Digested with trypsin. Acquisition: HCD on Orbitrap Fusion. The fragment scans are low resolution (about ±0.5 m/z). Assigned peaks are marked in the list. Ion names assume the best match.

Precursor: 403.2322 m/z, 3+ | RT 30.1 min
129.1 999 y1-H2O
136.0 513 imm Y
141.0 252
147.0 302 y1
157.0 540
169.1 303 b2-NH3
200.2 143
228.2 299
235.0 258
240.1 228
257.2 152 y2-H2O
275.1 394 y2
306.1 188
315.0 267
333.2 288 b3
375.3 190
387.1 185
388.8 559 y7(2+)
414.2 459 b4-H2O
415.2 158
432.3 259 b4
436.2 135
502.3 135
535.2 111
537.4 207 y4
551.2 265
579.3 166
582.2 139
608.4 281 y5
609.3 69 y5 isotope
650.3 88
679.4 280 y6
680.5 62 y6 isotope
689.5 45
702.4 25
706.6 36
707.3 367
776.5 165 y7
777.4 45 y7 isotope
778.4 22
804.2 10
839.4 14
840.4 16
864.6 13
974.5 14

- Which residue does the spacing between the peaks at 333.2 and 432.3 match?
  Difference 99.1, in line with valine (V) (residue mass 99.1).

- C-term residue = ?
  The residue is lysine (K).

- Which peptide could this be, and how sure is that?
  QGFVPAAYVKK [99%]

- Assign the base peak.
  It is y1-H2O at m/z 129.1: the last residue (K), charge 1+ after loss of water.